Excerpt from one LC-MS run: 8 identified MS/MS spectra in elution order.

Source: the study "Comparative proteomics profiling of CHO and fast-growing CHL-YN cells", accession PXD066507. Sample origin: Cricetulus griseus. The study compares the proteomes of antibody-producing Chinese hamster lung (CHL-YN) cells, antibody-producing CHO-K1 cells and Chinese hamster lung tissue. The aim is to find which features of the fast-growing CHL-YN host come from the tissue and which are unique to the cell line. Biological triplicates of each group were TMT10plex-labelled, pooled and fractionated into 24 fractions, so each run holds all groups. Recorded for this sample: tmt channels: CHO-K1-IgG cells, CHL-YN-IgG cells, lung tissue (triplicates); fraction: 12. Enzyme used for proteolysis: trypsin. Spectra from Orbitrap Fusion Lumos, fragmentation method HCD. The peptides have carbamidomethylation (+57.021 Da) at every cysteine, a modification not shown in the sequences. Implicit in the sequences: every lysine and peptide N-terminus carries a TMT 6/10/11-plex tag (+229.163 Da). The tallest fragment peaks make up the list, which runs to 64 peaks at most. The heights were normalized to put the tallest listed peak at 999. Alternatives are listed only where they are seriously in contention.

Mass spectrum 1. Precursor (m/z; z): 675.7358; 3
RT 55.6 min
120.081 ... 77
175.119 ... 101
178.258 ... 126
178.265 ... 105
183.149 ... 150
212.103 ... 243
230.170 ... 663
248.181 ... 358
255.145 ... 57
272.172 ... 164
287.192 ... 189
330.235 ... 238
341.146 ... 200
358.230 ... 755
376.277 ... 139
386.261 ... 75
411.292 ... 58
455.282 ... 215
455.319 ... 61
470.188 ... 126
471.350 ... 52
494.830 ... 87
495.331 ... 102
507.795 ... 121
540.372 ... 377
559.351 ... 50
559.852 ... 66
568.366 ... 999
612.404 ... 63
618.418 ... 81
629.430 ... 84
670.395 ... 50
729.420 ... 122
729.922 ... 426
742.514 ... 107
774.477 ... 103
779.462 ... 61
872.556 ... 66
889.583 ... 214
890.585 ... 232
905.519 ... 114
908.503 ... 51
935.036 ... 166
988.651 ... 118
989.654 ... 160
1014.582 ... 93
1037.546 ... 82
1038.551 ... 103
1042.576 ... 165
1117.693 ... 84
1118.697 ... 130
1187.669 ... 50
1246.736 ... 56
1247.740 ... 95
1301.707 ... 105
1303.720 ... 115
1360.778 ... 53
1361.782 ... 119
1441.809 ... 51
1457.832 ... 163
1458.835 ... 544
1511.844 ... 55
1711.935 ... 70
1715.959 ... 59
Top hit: GAPIPNEEVFIKPR
Confidence: secure
Formula: C88[13C]8H155N21[15N]2O24
Share of listed intensity explained: 63%
Order not fixed by the main ion series: none
Ion assignments:
175.119 → y1 +R
272.172 → y2 +P
629.430 → y3 +K
742.514 → y4 +I
889.583 → y5 +F
988.651 → y6 +V
494.830 → y6(2+)
1117.693 → y7 +E
559.351 → y7(2+)
1246.736 → y8 +E
1360.778 → y9 +N
1457.832 → y10 +P
729.420 → y10(2+)
287.192 → b1 +G
358.230 → b2 +A
455.282 → b3 +P
568.366 → b4 +I
779.462 → b6 +PN
908.503 → b7 +E
1037.546 → b8 +E
255.145 → y2-17
612.404 → y3-17
872.556 → y5-17
330.235 → a2
540.372 → a4
212.103 → int PN
341.146 → int PNE
455.319 → int KP
470.188 → int PNEE
471.350 → int IK
618.418 → int FIK
120.081 → F immonium
230.170 → intact tag
495.331 → y6(2+)+i
559.852 → y7(2+)+i
890.585 → y5+i
1038.551 → b8+i

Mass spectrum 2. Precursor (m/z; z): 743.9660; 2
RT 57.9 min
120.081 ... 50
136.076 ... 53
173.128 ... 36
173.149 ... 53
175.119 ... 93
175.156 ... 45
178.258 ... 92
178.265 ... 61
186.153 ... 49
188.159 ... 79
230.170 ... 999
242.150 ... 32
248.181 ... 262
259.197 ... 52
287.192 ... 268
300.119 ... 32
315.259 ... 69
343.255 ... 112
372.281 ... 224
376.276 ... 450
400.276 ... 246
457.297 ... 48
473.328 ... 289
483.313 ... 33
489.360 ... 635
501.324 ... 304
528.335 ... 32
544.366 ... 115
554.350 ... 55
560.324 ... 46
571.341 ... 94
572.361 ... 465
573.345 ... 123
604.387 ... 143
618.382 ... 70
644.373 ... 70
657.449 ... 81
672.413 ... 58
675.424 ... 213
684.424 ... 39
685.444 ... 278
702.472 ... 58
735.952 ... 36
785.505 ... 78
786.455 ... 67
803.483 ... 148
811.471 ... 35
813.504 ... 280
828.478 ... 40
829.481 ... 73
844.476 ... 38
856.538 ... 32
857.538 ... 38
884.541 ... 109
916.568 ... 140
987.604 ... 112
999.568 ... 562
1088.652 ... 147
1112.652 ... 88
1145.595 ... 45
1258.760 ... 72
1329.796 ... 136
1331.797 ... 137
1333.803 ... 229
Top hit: LTEVIASAPK
Confidence: probable
Formula: C62[13C]8H121N13[15N]2O19
Share of listed intensity explained: 26%
Order not fixed by the main ion series: T2-E3
Ion assignments:
376.276 → y1 +K
473.328 → y2 +P
544.366 → y3 +A
343.255 → b1 +L
573.345 → b3 +TE
672.413 → b4 +V
785.505 → b5 +I
856.538 → b6 +A
684.424 → y5-18
315.259 → a1
230.170 → intact tag
Another precursor seems to contribute: GITALQADIK (2+, m/z 744.47): b2 400.276, y2 489.360, b3 501.324, b4 572.361, y3 604.387, y4 675.424, b5 685.444, y5 803.483, b6 813.504, b7 884.541, y6 916.568, y7 987.604, b8 999.568, y8 1088.652, b9 1112.652

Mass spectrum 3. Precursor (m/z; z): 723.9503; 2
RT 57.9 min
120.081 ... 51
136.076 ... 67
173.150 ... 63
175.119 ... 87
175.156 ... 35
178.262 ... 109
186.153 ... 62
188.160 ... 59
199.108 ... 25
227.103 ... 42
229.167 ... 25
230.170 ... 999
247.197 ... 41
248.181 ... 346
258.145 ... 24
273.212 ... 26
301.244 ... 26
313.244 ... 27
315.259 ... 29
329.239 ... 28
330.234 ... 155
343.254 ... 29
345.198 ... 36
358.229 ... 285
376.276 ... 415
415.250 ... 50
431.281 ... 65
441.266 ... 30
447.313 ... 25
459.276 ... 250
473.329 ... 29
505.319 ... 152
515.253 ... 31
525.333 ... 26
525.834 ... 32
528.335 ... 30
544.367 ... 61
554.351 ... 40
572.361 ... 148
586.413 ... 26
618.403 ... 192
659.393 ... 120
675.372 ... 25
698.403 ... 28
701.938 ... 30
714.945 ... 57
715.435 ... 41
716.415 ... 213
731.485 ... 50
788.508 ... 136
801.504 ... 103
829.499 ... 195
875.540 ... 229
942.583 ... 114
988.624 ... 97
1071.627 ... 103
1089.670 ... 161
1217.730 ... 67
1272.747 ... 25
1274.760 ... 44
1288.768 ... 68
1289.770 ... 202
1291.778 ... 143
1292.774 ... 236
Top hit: QTISGILEK
Confidence: secure
Formula: C59[13C]8H117N13[15N]2O19
Share of listed intensity explained: 66%
Order not fixed by the main ion series: none
Ion assignments:
376.276 → y1 +K
505.319 → y2 +E
618.403 → y3 +L
731.485 → y4 +I
788.508 → y5 +G
875.540 → y6 +S
988.624 → y7 +I
1089.670 → y8 +T
358.229 → b1 +Q
459.276 → b2 +T
572.361 → b3 +I
659.393 → b4 +S
716.415 → b5 +G
829.499 → b6 +I
942.583 → b7 +L
1071.627 → b8 +E
441.266 → b2-18
554.351 → b3-18
698.403 → b5-18
330.234 → a1
431.281 → a2
544.367 → a3
801.504 → a6
714.945 → prec-18(2+)
715.435 → prec-17(2+)
258.145 → int ISG
230.170 → intact tag

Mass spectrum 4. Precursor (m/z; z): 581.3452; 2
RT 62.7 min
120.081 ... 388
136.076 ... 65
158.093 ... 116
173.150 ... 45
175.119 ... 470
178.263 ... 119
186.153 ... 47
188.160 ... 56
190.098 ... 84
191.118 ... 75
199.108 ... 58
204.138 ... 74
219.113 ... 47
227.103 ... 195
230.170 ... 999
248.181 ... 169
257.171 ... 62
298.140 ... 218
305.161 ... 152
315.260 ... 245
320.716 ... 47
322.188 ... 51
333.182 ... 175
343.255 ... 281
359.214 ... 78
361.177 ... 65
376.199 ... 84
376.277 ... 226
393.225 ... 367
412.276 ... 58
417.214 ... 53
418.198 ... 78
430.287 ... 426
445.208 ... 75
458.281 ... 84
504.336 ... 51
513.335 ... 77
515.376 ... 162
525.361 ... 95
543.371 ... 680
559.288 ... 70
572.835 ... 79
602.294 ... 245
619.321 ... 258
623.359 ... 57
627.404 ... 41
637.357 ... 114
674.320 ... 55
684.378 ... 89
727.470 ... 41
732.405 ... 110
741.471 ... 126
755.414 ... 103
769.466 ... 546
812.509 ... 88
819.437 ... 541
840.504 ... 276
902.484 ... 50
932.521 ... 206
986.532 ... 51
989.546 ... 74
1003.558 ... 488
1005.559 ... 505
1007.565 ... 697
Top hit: ISLPEAFR
Confidence: secure
Formula: C51[13C]4H89N12[15N]O14
Share of listed intensity explained: 64%
Order not fixed by the main ion series: P4-E5
Ion assignments:
175.119 → y1 +R
322.188 → y2 +F
393.225 → y3 +A
619.321 → y5 +PE
732.405 → y6 +L
819.437 → y7 +S
343.255 → b1 +I
430.287 → b2 +S
543.371 → b3 +L
769.466 → b5 +PE
840.504 → b6 +A
158.093 → y1-17
305.161 → y2-17
376.199 → y3-17
602.294 → y5-17
412.276 → b2-18
525.361 → b3-18
315.260 → a1
515.376 → a3
741.471 → a5
812.509 → a6
572.835 → prec-17(2+)
191.118 → int AF-28
199.108 → int PE-28
219.113 → int AF
227.103 → int PE
298.140 → int PEA
445.208 → int PEAF
120.081 → F immonium
230.170 → intact tag

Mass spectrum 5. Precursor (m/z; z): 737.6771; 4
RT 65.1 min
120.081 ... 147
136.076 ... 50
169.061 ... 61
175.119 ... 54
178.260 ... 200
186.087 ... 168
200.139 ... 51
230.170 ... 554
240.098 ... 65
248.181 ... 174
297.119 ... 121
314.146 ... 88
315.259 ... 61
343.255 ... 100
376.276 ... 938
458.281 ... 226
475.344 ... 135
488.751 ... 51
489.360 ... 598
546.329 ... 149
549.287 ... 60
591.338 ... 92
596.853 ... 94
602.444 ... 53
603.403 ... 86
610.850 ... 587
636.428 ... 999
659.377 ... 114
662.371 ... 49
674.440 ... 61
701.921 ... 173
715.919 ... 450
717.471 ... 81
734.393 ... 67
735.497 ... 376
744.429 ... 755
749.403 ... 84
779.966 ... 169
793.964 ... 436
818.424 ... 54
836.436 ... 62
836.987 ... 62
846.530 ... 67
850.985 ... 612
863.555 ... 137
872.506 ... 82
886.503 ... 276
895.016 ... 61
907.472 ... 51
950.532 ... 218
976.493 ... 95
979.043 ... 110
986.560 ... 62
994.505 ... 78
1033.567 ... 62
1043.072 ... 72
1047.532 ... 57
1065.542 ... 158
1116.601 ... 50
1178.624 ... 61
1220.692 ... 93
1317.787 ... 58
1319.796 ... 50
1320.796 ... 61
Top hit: IDFEKEPLGVNAQGQQVFLK
Confidence: secure
Formula: C127[13C]12H222N29[15N]3O37
Share of listed intensity explained: 74%
Order not fixed by the main ion series: F3-E4
Ion assignments:
376.276 → y1 +K
489.360 → y2 +L
636.428 → y3 +F
735.497 → y4 +V
863.555 → y5 +Q
343.255 → b1 +I
458.281 → b2 +D
734.393 → b4 +FE
546.329 → b5(2+) +K
1220.692 → b6 +E
610.850 → b6(2+)
659.377 → b7(2+) +P
715.919 → b8(2+) +L
744.429 → b9(2+) +G
793.964 → b10(2+) +V
850.985 → b11(2+) +N
886.503 → b12(2+) +A
950.532 → b13(2+) +Q
979.043 → b14(2+) +G
1043.072 → b15(2+) +Q
846.530 → y5-17
315.259 → a1
186.087 → int NA
314.146 → int NAQ
749.403 → int DFEK
120.081 → F immonium
230.170 → intact tag

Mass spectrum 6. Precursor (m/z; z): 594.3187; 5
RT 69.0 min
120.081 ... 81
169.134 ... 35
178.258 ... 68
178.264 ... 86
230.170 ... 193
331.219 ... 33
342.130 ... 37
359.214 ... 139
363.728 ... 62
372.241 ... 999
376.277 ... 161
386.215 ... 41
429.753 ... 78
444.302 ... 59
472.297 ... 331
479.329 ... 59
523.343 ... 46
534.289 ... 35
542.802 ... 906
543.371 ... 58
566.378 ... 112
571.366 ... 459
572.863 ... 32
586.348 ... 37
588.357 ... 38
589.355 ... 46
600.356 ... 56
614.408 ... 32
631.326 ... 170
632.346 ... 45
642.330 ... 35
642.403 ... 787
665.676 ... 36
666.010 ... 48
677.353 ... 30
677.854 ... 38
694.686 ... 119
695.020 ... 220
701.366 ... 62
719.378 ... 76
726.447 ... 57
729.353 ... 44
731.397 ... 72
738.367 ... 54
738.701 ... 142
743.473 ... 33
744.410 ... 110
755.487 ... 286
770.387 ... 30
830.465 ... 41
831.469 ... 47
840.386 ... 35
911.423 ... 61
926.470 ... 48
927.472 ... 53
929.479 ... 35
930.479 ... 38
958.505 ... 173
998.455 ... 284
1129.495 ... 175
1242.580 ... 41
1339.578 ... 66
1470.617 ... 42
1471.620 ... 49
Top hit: ELVALMSAIRDGEGPDPEDPNRK
Confidence: secure
Formula: C121[13C]8H213N33[15N]2O42S
Share of listed intensity explained: 66%
Order not fixed by the main ion series: A8-D11, G12-E13, G14-D16, P17-E18, P20-R22
Ion assignments:
376.277 → y1 +K
743.473 → y4 +PNR
372.241 → y4(2+)
429.753 → y5(2+) +D
542.802 → y7(2+) +PE
677.353 → y10(2+) +GPD
770.387 → y12(2+) +GE
665.676 → y16(3+)
694.686 → y17(3+) +S
738.367 → y18(3+) +M
359.214 → b1 +E
472.297 → b2 +L
571.366 → b3 +V
642.403 → b4 +A
755.487 → b5 +L
726.447 → y4-17
363.728 → y4-17(2+)
534.289 → y7-17(2+)
331.219 → a1
444.302 → a2
543.371 → a3
614.408 → a4
342.130 → int DPE
230.170 → intact tag
666.010 → y16(3+)+i
677.854 → y10(2+)+i
695.020 → y17(3+)+i

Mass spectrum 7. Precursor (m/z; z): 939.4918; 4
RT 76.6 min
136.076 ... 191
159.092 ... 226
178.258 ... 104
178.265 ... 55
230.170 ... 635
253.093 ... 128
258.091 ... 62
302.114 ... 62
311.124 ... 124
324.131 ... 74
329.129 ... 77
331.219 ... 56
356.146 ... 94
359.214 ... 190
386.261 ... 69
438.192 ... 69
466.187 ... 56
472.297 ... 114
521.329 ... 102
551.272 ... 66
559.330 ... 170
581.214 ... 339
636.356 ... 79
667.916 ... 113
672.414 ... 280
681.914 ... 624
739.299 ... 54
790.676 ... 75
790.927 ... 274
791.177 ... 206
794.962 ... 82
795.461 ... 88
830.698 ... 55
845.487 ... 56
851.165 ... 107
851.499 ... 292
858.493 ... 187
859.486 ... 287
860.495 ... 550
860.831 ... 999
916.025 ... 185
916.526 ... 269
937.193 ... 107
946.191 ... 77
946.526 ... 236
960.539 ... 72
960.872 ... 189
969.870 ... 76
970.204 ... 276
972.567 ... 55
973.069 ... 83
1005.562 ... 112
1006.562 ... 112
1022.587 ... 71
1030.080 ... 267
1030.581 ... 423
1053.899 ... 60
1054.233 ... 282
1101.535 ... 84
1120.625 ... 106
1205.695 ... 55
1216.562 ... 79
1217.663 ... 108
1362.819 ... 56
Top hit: EISLWFKPEELIDYKPCAHDWVYE
Confidence: secure
Formula: C169[13C]12H263N34[15N]3O47S
Share of listed intensity explained: 69%
Order not fixed by the main ion series: P8-E9, Y14-K15, P16-C17, H19-D20, W21-V22, Y23-E24
Ion assignments:
311.124 → y2 +YE
359.214 → b1 +E
472.297 → b2 +I
559.330 → b3 +S
672.414 → b4 +L
858.493 → b5 +W
1005.562 → b6 +F
1362.819 → b7 +K
681.914 → b7(2+)
794.962 → b9(2+) +PE
859.486 → b10(2+) +E
916.025 → b11(2+) +L
972.567 → b12(2+) +I
1030.080 → b13(2+) +D
860.495 → b15(3+) +YK
946.191 → b17(3+) +PC
969.870 → b18(3+) +A
1053.899 → b20(3+) +HD
331.219 → a1
324.131 → int AHD
329.129 → int PCA
356.146 → int PEE
466.187 → int PCAH
581.214 → int PCAHD
636.356 → int DYK
136.076 → Y immonium
159.092 → W immonium
230.170 → intact tag
795.461 → b9(2+)+i
860.831 → b15(3+)+i
916.526 → b11(2+)+i
946.526 → b17(3+)+i
973.069 → b12(2+)+i
1006.562 → b6+i
1030.581 → b13(2+)+i

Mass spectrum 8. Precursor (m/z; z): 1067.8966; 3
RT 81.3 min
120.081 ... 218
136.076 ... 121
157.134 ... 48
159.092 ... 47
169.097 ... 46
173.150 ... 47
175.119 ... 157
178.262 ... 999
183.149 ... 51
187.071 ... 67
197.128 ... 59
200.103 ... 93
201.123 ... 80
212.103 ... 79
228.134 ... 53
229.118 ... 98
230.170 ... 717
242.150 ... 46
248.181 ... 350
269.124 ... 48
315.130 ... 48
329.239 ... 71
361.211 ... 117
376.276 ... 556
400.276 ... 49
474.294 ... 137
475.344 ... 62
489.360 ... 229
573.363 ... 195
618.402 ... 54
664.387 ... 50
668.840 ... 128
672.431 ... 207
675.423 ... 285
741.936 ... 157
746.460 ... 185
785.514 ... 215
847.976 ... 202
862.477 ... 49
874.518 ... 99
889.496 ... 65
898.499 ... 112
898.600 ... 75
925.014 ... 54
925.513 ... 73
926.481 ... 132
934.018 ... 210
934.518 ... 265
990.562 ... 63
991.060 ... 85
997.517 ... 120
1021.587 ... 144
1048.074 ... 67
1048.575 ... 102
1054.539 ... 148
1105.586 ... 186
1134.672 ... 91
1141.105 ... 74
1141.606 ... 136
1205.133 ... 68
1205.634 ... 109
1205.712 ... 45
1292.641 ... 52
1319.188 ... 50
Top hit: VAYTFDAGPNAVIFTLDDTVAEFVAAVR
Confidence: probable
Formula: C145[13C]4H226N33[15N]O44
Share of listed intensity explained: 21%
Order not fixed by the main ion series: Y3-T4, F5-D6, P9-L16, D17-V20, A21-V27
Ion assignments:
175.119 → y1 +R
862.477 → y8
1292.641 → y12
329.239 → b1 +V
400.276 → b2 +A
664.387 → b4 +YT
926.481 → b6 +FD
997.517 → b7 +A
1054.539 → b8 +G
120.081 → F immonium
136.076 → Y immonium
230.170 → intact tag